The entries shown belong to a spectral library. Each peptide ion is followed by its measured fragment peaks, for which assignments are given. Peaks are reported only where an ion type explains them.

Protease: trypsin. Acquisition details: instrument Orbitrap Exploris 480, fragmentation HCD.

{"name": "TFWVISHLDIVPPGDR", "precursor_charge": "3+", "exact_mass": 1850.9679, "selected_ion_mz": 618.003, "peaks": [[110.0724,5,"imm H"],[120.0818,10,"imm F"],[159.0924,26,"imm W"],[175.1199,13,"y1"],[221.1297,84,"a2"],[222.6160,4,"y4++"],[225.0997,6,"internal SH"],[249.1243,15,"b2"],[258.1628,9,"internal WV-CO"],[271.1415,23,"y5++"],[286.1575,10,"internal WV"],[338.1845,6,"internal ISH"],[366.1797,3,"internal HLD"],[435.2055,7,"b3"],[444.2238,20,"y4"],[453.2152,5,"internal SHLD"],[523.2637,5,"y5-H2O"],[524.2523,8,"y5-NH3"],[541.2758,100,"y5"],[559.8062,8,"y10++"],[603.3226,6,"y11++"],[640.3448,15,"y6"],[659.8615,10,"y12++"],[709.3960,5,"y13++"],[709.8981,7,"y13++ iso1"],[753.4299,8,"y7"],[802.4356,17,"y14++"],[868.4595,21,"y8"],[981.5481,12,"y9"],[1099.5642,13,"b9"],[1205.6304,7,"y11"],[1212.6428,8,"b10"]]}
Estimated confidence: near certain

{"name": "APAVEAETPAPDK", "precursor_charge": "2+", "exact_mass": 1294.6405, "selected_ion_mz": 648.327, "peaks": [[129.1030,18,"y1-H2O"],[141.1027,43,"a2"],[147.1138,11,"y1"],[169.0981,65,"b2"],[240.1357,63,"b3"],[268.1673,24,"internal PAV"],[311.2103,23,"a4"],[339.2045,28,"b4"],[359.1964,50,"y3"],[397.2118,10,"internal PAVE"],[430.2311,9,"y4"],[468.2509,13,"b5"],[527.2840,53,"y5"],[612.8108,64,"y12++"],[628.3284,24,"y6"],[639.3193,13,"precursor-H2O++"],[757.3771,18,"y7"],[769.3815,10,"b8"],[828.4131,43,"y8"],[939.4406,15,"y9-H2O"],[940.4244,7,"y9-NH3"],[957.4550,100,"y9"],[1038.5101,6,"y10-H2O"],[1056.5249,50,"y10"],[1127.5671,66,"y11"]]}
Estimated confidence: very likely

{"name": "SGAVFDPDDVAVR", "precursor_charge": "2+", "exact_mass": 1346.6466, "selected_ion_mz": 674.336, "peaks": [[120.0816,7,"imm F"],[143.1189,9,"internal AV-CO"],[145.0617,12,"b2"],[171.1136,4,"internal AV"],[175.1200,8,"y1"],[216.0991,63,"b3"],[219.1508,4,"internal VF-CO"],[228.1369,3,"internal GAV"],[235.1091,2,"internal FD-CO"],[247.1454,2,"internal VF"],[263.1022,2,"internal FD"],[274.1885,1,"y2"],[287.1729,18,"a4"],[297.1577,2,"b4-H2O"],[315.1683,16,"b4"],[345.2273,3,"y3"],[362.1725,5,"internal VFD"],[386.2069,7,"y7++"],[434.2406,2,"a5"],[443.7208,1,"y8++"],[444.2262,2,"b5-H2O"],[444.2958,8,"y4"],[462.2364,4,"b5"],[559.3268,10,"y5"],[577.2641,2,"b6"],[771.4039,100,"y7"],[868.4210,2,"y8-H2O"],[869.4037,1,"y8-NH3"],[886.4318,38,"y8"],[1033.5016,65,"y9"],[1132.5712,7,"y10"]]}
Estimated confidence: near certain

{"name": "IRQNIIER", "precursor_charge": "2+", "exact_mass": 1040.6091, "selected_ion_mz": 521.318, "peaks": [[112.0879,11,"imm R-NH3"],[158.0931,10,"y1-NH3"],[175.1197,100,"y1"],[253.1691,29,"b2-NH3"],[270.1924,12,"b2"],[287.1376,9,"y2-NH3"],[304.1634,11,"y2"],[417.2472,14,"y3"],[456.2603,10,"y7-NH3++"],[512.2899,58,"b4"],[530.3320,10,"y4"],[625.3830,31,"b5"],[644.3763,11,"y5"],[710.4711,15,"a6"],[738.4673,24,"b6"],[772.4346,66,"y6"],[839.5167,18,"a7"],[867.5117,70,"b7"],[911.5101,29,"y7-NH3"]]}
Estimated confidence: near certain

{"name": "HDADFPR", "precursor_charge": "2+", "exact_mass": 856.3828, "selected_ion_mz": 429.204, "peaks": [[110.0719,100,"imm H"],[129.1146,12,"imm R"],[175.1205,24,"y1"],[253.0953,16,"b2"],[255.1473,13,"y2-NH3"],[419.2414,50,"y3"],[439.1606,10,"b4"],[605.3071,34,"y5"],[720.3353,60,"y6"]]}
Estimated confidence: very likely